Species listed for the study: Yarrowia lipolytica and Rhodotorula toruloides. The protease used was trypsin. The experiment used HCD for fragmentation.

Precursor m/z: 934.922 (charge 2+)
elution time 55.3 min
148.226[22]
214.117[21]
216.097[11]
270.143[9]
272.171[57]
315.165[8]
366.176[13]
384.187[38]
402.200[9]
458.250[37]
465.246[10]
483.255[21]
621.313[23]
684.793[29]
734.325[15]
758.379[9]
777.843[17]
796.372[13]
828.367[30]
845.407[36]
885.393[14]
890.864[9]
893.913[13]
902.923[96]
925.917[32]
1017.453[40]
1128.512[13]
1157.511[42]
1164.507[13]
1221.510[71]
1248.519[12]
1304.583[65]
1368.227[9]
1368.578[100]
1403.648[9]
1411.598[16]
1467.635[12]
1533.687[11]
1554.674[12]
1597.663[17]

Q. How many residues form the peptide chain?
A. Its length is 16 residues.

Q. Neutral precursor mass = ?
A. The m/z less the proton mass (1.00728), all multiplied by 2, is 1867.829 Da.

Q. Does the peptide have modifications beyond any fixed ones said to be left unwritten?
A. Yes. Reportable: oxidation on M8.

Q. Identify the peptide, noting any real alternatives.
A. VNTSVFGM(ox)GDSHYWPR (confidence 0.99)

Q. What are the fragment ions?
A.
y11	1368.578
parent-CH4SO^2	902.923
y10	1221.510
y11-CH4SO	1304.583
y2	272.171
y10-CH4SO	1157.511
y8	1017.453
b4-H2O	384.187
y3	458.250
y6	845.407
parent-H2O^2	925.917
y14^2	828.367
y11^2	684.793
y4	621.313
b5-H2O	483.255
b2	214.117
b14	1597.663
y13^2	777.843
b13	1411.598
y12^2	734.325
y15^2	885.393
y14-CH4SO^2	796.372
y12	1467.635
y13	1554.674
b12	1248.519
int NT	216.097
b4	402.200
y12-CH4SO	1403.648
y5	758.379
b3	315.165

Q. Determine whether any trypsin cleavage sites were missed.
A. Count: 0.

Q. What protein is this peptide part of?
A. assimilatory sulfite reductase (NADPH) (FGENESH: predicted gene_1.333, A0A0K3C730, Rhodotorula toruloides), residues 926 to 941 (other genes whose proteins hold it: 1).